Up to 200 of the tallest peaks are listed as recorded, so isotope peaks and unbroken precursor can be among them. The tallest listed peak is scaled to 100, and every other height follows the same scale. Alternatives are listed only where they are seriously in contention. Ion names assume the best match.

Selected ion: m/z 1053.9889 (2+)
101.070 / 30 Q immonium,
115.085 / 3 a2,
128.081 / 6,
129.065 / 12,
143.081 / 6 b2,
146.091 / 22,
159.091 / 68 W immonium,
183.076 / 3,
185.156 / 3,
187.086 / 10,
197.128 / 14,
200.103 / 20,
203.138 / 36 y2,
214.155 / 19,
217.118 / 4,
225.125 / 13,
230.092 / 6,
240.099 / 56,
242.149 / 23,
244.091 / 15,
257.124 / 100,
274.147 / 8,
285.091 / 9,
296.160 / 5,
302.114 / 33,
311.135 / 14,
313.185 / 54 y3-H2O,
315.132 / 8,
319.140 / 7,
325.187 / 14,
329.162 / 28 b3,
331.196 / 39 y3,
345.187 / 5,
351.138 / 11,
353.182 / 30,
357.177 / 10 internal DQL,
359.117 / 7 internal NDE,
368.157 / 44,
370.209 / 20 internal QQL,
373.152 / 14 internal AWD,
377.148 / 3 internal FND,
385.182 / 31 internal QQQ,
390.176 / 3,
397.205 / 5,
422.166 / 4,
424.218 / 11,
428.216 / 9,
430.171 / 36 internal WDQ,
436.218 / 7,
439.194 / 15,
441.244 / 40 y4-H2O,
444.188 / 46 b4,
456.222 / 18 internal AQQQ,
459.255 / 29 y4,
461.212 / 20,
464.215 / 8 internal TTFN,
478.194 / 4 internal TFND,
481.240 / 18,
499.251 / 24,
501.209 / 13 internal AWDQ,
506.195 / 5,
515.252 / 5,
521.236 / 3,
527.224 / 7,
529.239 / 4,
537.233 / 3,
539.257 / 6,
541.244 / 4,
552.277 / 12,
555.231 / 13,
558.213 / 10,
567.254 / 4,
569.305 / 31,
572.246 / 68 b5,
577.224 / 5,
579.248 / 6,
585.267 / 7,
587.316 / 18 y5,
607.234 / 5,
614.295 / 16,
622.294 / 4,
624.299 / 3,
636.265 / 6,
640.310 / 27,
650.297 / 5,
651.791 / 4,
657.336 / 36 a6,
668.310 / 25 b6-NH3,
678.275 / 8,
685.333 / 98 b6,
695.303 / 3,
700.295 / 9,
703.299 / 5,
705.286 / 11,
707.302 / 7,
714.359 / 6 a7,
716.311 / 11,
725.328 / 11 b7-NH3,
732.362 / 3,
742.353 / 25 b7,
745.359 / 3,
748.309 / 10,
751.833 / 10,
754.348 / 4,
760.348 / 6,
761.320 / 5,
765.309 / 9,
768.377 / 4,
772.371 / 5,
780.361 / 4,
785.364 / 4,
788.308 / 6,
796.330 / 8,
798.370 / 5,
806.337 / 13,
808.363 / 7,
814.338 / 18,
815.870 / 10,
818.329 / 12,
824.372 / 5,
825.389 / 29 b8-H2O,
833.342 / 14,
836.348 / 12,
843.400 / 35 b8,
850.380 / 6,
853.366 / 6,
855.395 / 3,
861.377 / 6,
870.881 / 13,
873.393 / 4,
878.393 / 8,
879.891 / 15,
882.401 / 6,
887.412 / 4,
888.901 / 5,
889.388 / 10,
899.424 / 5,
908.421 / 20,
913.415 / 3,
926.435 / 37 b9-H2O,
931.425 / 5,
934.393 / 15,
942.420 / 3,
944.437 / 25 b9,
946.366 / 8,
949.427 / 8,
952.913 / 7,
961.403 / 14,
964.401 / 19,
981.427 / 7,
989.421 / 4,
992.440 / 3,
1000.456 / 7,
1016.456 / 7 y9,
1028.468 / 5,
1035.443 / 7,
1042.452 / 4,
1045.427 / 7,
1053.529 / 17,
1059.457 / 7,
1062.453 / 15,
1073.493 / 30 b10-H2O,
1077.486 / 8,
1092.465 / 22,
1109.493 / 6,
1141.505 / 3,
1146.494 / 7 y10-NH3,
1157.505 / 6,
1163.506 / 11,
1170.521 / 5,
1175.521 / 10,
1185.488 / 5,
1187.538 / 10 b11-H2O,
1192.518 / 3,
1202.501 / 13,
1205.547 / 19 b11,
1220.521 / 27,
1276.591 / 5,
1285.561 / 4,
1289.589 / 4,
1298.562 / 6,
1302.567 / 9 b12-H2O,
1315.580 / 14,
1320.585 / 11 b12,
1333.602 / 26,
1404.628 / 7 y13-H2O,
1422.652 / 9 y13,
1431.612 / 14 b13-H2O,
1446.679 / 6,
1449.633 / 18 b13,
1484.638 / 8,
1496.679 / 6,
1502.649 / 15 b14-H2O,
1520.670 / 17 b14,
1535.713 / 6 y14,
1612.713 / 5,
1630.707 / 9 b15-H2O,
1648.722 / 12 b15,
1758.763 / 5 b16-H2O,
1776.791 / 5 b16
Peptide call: AAWDQLGTTFNDEAQQQLA
Conf.: secure
Elemental formula: C91H135N25O33 | Calculated monoisotopic mass: 2105.9654 Da | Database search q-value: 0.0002 | Neutral mass: 2105.963 Da | Order taken from the database: L18-A19

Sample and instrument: Organism: Heligmosomoides polygyrus bakeri. Proteolytic enzyme: trypsin. MS instrument: LTQ Orbitrap Elite.